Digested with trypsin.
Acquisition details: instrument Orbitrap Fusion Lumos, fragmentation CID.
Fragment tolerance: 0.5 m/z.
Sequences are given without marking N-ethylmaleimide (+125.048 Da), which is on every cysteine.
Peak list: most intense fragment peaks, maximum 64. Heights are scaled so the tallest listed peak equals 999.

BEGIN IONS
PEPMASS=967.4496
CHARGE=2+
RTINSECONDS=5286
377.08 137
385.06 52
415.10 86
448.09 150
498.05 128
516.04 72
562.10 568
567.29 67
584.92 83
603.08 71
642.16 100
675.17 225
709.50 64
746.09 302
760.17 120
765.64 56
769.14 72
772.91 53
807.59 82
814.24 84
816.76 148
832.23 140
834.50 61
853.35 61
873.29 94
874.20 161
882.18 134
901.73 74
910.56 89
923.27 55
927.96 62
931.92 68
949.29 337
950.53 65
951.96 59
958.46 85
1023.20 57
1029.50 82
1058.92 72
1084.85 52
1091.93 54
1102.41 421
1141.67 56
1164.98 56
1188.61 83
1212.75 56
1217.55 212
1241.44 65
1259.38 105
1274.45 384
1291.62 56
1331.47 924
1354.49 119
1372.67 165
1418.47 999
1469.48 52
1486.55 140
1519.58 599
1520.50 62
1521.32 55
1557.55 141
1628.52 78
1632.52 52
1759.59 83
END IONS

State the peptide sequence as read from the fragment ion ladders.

The precursor appears at m/z 967.4496 with charge 2+; its neutral mass is 1932.885 Da.

y ladder, starting at 19.018 for water plus a proton, read from the C-terminus:
y ion 377.08: +358.06 = an unassigned stretch
y ion 448.09: +71.01 = A
y ion 562.10: +114.01 = N
y ion 675.17: +113.07 = L/I
y ion 746.09: +70.92 = A
y ion 874.20: +128.11 = K/Q
y ion 1102.41: +228.21 = C(+125.05)
y ion 1217.55: +115.14 = D
y ion 1274.45: +56.90 = G
y ion 1331.47: +57.02 = G
y ion 1418.47: +87.00 = S
y ion 1519.58: +101.11 = T
y ion 1632.52: +112.94 = L/I
What remains between the final y ion and the whole peptide (MH+)? 301.37 = a gap consistent with D + W

Stepping through the b ions from the N-terminus, beginning from a proton (1.007):
b ion 415.10: +414.09 = a gap consistent with C(+125.05) + W
b ion 516.04: +100.94 = T
b ion 603.08: +87.04 = S
b ion 832.23: +229.15 = a gap consistent with D + N, or K/Q + T
b ion 1259.38: +427.15 = an unassigned stretch
b ion 1372.67: +113.29 = L/I
b ion 1486.55: +113.88 = N
b ion 1557.55: +71.00 = A
b ion 1628.52: +70.97 = A
b ion 1759.59: +131.07 = M
MH+ less water exceeds the last b ion by 156.29, corresponding to R

These singly charged ions give only part of the sequence: {301.37}LTSGGDC(K/Q)ALNAAMR. Mass does not tell L from I, so L stands for either.

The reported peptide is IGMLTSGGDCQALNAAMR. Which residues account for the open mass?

301.37: IGM, 301.146 by calculation
Whole peptide: calculated 1932.886 Da, measured 1932.885.

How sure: 99%
What each peak is: 377.08 -> y3 +AMR, 448.09 -> y4 +A, 562.10 -> y5 +N, 675.17 -> y6 +L, 746.09 -> y7 +A, 874.20 -> y8 +Q, 1102.41 -> y9 +C, 1217.55 -> y10 +D, 1274.45 -> y11 +G, 1331.47 -> y12 +G, 1418.47 -> y13 +S, 1519.58 -> y14 +T, 760.17 -> y14 2+, 1632.52 -> y15 +L, 816.76 -> y15 2+, 882.18 -> y16 2+ +M, 415.10 -> b4, 516.04 -> b5 +T, 603.08 -> b6 +S, 832.23 -> b9 +GGD, 1259.38 -> b12 +CQA, 1372.67 -> b13 +L, 1486.55 -> b14 +N, 1557.55 -> b15 +A, 1628.52 -> b16 +A, 1759.59 -> b17 +M, 873.29 -> y16-H2O 2+, 901.73 -> y17-H2O 2+, 498.05 -> b5-H2O, 642.16 -> b7-H2O, 814.24 -> b9-H2O, 1241.44 -> b12-H2O, 1354.49 -> b13-H2O, 1469.48 -> b14-NH3, 958.46 -> precursor-H2O 2+, 1520.50 -> y14 isotope